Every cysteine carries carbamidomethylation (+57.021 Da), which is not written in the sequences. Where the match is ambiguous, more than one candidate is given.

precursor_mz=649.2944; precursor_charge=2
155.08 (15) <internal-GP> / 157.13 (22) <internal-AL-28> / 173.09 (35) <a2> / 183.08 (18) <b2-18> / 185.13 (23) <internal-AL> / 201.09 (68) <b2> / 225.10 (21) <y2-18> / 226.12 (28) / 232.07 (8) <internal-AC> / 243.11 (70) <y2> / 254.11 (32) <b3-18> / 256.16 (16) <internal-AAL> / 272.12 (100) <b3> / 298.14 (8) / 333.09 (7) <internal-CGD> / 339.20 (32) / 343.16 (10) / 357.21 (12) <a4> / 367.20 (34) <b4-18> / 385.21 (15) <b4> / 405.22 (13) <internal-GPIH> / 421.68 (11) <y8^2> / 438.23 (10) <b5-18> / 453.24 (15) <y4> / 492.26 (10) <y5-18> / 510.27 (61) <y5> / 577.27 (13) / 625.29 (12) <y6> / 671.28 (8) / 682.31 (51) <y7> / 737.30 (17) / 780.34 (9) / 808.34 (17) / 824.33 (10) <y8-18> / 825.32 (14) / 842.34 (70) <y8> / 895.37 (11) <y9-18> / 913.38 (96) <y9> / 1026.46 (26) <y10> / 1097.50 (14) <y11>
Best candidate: EAALACGDGPIHS - 99%
Mods: only the fixed ones
Elemental formula: C53H84N16O20S
Cleavages seen: 9 of 12
Taxon: Ruegeria pomeroyi
Observed mass: 1296.574 Da
Residues the ladder does not order: E1-A2, P10-I11, H12-S13

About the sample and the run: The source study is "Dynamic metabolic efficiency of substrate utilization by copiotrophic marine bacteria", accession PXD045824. The study's record names Alteromonas macleodii and Ruegeria pomeroyi DSS-3. Experimental condition: strain: DSS-3; material: cells; medium: acetate. The protease used was trypsin. The mass spectrometer was Orbitrap Fusion.